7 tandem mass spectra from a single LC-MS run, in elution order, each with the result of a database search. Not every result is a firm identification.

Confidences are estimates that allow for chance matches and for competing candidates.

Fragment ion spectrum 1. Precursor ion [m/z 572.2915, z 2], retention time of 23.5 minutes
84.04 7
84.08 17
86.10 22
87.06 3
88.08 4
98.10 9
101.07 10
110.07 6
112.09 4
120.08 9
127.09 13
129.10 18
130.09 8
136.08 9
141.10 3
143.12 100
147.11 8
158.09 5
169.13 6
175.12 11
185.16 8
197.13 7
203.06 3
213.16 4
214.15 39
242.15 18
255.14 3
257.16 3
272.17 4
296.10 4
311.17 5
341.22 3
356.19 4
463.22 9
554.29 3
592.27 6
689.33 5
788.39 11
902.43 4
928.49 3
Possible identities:
1. [Carbamidomethyl]-IANPVEGSSGR (70%)
2. anything else (30%)
Peaks accounted for:
E-H2O immonium 84.04
L/I immonium 86.10
N immonium 87.06
R-NH3 immonium 112.09
a1 143.12
y1-NH3 158.09
internal PV-CO 169.13
y1 175.12
internal PV 197.13
a2 214.15
b2 242.15
internal NPV 311.17
b3 356.19
y5 463.22
y6 592.27
y8 788.39
y9 902.43

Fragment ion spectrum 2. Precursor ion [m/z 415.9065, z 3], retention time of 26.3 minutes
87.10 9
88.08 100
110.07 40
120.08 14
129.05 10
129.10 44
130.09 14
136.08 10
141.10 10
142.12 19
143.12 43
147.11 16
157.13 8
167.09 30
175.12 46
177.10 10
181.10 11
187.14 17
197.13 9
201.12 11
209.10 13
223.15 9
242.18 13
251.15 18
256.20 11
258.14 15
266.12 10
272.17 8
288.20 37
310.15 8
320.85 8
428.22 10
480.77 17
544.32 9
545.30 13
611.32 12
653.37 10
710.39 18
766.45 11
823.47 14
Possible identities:
1. ITAHLVH[Carbamidomethyl]ELR (65%)
2. ITAHLVHE[Carbamidomethyl]LR (10%)
3. anything else (25%)
Too few site-determining ions to place the modification firmly.
Peaks accounted for, assuming the first:
H immonium 110.07
y1 175.12
a2 187.14
b2-H2O 197.13
y2 288.20
internal TAH 310.15
y7+++ 320.85
y7++ 480.77
y4 611.32
y5 710.39
y6 823.47

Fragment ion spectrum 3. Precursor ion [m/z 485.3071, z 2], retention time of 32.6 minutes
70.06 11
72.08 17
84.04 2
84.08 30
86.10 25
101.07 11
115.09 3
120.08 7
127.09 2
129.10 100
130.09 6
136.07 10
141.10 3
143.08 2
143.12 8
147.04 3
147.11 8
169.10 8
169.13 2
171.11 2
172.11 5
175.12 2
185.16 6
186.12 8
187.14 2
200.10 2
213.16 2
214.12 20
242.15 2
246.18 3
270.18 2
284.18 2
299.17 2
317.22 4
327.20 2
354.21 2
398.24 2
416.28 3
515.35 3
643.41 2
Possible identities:
1. [Carbamidomethyl]-VGLQVVAVK (70%)
2. anything else (30%)
Peaks accounted for:
V immonium 72.08
Q-NH3 immonium 84.04
K-NH3 immonium 84.08
L/I immonium 86.10
Q immonium 101.07
a1 129.10
y1-NH3 130.09
internal GL-CO 143.12
y1 147.11
internal GL 171.11
a2 186.12
b2 214.12
internal LQ 242.15
y2 246.18
internal VVA 270.18
internal GLQ 299.17
y3 317.22
b3 327.20
internal GLQV 398.24
y4 416.28
y5 515.35
y6 643.41

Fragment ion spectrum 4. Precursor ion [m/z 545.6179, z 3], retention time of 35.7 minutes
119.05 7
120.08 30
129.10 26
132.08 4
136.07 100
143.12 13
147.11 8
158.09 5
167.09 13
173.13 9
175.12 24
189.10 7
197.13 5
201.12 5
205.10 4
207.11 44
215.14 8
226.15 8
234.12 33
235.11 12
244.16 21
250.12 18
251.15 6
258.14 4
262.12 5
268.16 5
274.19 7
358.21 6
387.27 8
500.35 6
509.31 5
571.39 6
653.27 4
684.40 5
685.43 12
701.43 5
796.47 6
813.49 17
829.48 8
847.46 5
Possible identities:
1. YAAELHLVH[Carbamidomethyl]WNPK (15%)
2. YAAELH[Carbamidomethyl]LVHWNPK (10%)
3. [Carbamidomethyl]-YAAELHLVHWNPK (10%)
4. anything else (65%)
Too few site-determining ions to place the modification firmly.
Peaks accounted for, assuming the first:
y1-H2O 129.10
Y immonium 136.07
y1 147.11
a2 207.11
y2-H2O 226.15
b2 235.11
y2 244.16
y3 358.21

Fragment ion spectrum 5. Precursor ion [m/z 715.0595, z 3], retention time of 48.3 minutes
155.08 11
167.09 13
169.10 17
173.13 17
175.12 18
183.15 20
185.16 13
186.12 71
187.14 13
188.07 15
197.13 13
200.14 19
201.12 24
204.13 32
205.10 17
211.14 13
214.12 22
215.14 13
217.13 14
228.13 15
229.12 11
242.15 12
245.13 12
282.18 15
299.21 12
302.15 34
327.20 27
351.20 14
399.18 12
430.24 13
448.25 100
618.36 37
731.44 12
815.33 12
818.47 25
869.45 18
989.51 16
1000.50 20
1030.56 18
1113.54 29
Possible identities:
1. [Carbamidomethyl]-KLPSDVTEGEVISLGLPFGK (85%)
2. anything else (15%)
Molecular formula: C97H159N23O31
Intensity explained: 65%
Cleavages seen: 10 of 19
Peaks accounted for:
internal VT-CO 173.13
internal LP-CO 183.15
b1 186.12
internal VT 201.12
y2 204.13
internal FG 205.10
internal LP 211.14
internal PF-CO 217.13
internal EV 229.12
b4++ 242.15
internal PF 245.13
b2-NH3 282.18
b2 299.21
internal PFG 302.15
y3 351.20
internal PSDV 399.18
y4-H2O 430.24
y4 448.25
y6 618.36
y7 731.44
y8 818.47
b10 1113.54

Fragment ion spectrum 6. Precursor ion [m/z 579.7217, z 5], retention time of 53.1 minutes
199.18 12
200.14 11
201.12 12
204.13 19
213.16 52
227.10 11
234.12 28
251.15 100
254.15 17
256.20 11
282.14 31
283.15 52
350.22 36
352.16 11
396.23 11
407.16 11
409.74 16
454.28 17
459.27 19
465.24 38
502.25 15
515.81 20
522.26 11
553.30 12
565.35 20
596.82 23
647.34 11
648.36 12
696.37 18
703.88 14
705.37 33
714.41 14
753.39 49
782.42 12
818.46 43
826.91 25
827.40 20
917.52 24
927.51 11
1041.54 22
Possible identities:
1. LHVDPENFRLLGNM[Oxidation]IVIVLGH[Carbamidomethyl]HLGK (65%)
2. LHVDPENFRLLGNM[Oxidation]IVIVLGHH[Carbamidomethyl]LGK (5%)
3. anything else (30%)
Too few site-determining ions to place the modification firmly.
Peaks accounted for, assuming the first:
y2 204.13
internal IV 213.16
internal PE 227.10
b2 251.15
b3 350.22
internal HVD 352.16
y7++ 409.74
y4 454.28
y8++ 459.27
b4 465.24
internal LGH[Carbamidomethyl]H 502.25
y9++ 515.81
y10++ 565.35
y5 648.36
b12++ 696.37
y6 705.37
b13++ 753.39
y7 818.46
b14++ 826.91
y8 917.52

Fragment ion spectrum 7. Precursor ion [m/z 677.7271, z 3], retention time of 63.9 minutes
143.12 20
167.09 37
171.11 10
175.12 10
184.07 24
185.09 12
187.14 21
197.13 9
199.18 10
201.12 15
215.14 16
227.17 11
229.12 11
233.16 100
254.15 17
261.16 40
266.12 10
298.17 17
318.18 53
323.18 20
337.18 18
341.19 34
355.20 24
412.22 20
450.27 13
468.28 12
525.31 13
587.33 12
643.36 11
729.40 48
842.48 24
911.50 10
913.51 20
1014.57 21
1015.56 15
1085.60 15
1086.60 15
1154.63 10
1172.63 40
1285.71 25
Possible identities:
1. LFGLTTILSATALGFLAH[Carbamidomethyl]K (75%)
2. anything else (25%)
Peaks accounted for:
internal GL-CO 143.12
internal GL 171.11
internal LT-CO 187.14
internal LT-H2O 197.13
internal IL-CO 199.18
internal LS 201.12
internal LT 215.14
internal IL 227.17
a2 233.16
b2 261.16
internal AH[Carbamidomethyl] 266.12
b3 318.18
y2-H2O 323.18
y2 341.19
y3 412.22
y4 525.31
y12++ 643.36
y6 729.40
y7 842.48
y8 913.51
y9 1014.57
y10 1085.60
y10 13C 1086.60
y11-H2O 1154.63
y11 1172.63
y12 1285.71

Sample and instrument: Protein digestion was performed with trypsin. Which fragmentation method? HCD.